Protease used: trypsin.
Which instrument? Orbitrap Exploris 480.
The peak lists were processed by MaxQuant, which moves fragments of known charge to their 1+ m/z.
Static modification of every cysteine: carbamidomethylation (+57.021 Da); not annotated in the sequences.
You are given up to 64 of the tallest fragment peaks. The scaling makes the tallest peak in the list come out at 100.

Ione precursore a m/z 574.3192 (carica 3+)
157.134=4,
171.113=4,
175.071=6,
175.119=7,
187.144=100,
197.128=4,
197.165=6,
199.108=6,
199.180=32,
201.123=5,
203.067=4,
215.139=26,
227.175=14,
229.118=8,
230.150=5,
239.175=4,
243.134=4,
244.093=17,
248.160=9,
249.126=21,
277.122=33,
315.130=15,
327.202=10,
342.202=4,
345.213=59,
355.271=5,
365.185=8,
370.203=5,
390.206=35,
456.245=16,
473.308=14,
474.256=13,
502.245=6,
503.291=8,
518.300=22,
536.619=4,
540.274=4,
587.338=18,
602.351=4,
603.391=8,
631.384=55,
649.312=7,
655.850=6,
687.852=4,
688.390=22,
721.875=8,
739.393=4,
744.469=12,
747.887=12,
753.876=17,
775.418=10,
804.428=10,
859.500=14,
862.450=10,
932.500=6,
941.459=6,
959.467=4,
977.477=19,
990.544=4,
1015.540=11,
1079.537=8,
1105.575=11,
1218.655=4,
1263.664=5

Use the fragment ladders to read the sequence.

Neutral precursor mass: 1719.936 Da, from m/z 574.3192 at charge 3+.

Series: y; read from: C-terminus; start: water plus a proton (19.018):
y2 248.160: +229.142 = a gap that may be K + T (this step gives no order)
y3 345.213: +97.053 = P
y4 474.256: +129.043 = E
y5 587.338: +113.082 = L/I
y6 688.390: +101.052 = T
y7 775.418: +87.028 = S
y8 862.450: +87.032 = S
y9 977.477: +115.027 = D
Remainder from the last y ion to MH+: 743.47 = residues left unassigned

b series read N-terminus first; origin at a proton (1.007):
b ion 355.271: +354.264 = residues left unassigned
b ion 518.300: +163.029 = M(+31.99)
b ion 631.384: +113.084 = L/I
b ion 744.469: +113.085 = L/I
b ion 859.500: +115.031 = D

The steps fix <354.264>M[+31.9898]LLDSSTLEP<229.142>, where a mass stands for residues that they leave open. L stands for leucine or isoleucine, which have the same mass.

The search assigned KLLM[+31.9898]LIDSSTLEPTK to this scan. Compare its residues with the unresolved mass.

KLL accounts for the 354.264 gap (calc. 354.263).
TK accounts for the 229.142 gap (calc. 229.143).
Total: 1719.933 Da calculated, 1719.936 Da from the precursor.

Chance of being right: 90%
Peaks accounted for: 229.118 is y4-NH3^2+, 230.150 is y2-H2O, 248.160 is y2, 327.202 is y3-H2O, 342.202 is LID internal, 345.213 is y3, 355.271 is b3, 390.206 is LLM[+31.9898] internal, 456.245 is y4-H2O, 474.256 is y4, 503.291 is LLM[+31.9898]L internal, 518.300 is b4, 587.338 is y5, 603.391 is a5, 631.384 is b5, 688.390 is y6, 744.469 is b6, 775.418 is y7, 859.500 is b7, 862.450 is y8, 959.467 is y9-H2O, 977.477 is y9, 1015.540 is b9-H2O